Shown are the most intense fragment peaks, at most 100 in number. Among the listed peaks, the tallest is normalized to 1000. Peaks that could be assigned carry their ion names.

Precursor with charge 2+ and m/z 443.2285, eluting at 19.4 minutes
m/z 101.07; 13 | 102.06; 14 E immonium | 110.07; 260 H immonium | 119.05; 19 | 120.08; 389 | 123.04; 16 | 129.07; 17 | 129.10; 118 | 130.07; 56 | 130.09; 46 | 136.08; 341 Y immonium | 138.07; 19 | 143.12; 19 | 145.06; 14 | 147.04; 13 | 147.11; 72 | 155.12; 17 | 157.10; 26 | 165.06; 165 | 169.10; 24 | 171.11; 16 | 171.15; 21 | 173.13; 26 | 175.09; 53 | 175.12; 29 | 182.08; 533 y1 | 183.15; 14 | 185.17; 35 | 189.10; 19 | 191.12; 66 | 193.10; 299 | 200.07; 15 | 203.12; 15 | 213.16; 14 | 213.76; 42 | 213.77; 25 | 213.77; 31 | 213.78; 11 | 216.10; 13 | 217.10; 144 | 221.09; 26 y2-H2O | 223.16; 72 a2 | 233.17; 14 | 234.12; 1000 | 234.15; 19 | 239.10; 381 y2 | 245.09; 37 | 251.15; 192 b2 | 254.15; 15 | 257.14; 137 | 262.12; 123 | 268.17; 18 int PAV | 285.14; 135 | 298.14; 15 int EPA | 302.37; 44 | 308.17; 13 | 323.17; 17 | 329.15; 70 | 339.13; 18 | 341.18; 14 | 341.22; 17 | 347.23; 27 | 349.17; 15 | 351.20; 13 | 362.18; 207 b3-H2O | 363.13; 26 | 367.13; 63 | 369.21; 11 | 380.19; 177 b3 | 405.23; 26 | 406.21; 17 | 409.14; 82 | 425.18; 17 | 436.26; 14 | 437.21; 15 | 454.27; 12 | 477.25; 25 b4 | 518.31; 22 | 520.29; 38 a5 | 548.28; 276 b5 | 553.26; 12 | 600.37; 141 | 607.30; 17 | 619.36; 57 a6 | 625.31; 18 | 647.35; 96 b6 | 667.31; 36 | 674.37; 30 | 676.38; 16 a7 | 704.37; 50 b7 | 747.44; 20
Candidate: HLEPAVGY
Probability: 75%
Alternative assignments: HIEPAVGY [25%]
Leucine and isoleucine cannot be told apart here.
Neutral mass: 884.442 Da

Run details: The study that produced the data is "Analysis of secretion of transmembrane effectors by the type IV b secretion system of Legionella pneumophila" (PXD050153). Sample organism: Legionella pneumophila. Digestion was done with trypsin. Spectra were recorded on Q Exactive using HCD fragmentation.